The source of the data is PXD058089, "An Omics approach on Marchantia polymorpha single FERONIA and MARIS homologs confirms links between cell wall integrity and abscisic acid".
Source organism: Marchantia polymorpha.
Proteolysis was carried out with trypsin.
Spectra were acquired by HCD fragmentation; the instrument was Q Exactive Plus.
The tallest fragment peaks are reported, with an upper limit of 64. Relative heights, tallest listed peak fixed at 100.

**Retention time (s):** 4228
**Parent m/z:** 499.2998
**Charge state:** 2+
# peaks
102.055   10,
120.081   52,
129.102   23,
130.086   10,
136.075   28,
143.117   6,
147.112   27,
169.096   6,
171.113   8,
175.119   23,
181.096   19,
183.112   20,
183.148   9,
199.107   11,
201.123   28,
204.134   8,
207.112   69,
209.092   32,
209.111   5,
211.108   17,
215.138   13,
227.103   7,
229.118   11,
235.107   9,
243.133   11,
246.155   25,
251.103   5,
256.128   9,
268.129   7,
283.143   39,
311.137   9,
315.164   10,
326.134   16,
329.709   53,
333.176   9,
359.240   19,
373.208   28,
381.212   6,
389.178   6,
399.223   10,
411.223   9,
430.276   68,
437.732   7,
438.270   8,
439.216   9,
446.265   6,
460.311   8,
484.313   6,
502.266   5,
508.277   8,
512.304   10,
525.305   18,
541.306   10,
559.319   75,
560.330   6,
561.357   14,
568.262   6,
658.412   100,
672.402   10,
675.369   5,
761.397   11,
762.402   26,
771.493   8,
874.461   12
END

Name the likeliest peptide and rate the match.
EPIPTSLLK (0.99)

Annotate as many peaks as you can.
a1 (102.055), y1-H2O (129.102), y1-NH3 (130.086), y1 (147.112), a2 (199.107), b2-H2O (209.092), b2 (227.103), y6++ (329.709), internal IPTS (399.223), y4 (460.311), internal PTSLL (512.304), y5 (561.357), y6 (658.412), y7 (771.493)

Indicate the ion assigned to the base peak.
The ion at m/z 658.412 is y6, corresponding to the last 6 residues (PTSLLK), charge 1+.

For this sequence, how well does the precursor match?
The calculated m/z is 499.3001, so the error is -0.5 ppm.

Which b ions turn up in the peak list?
b2.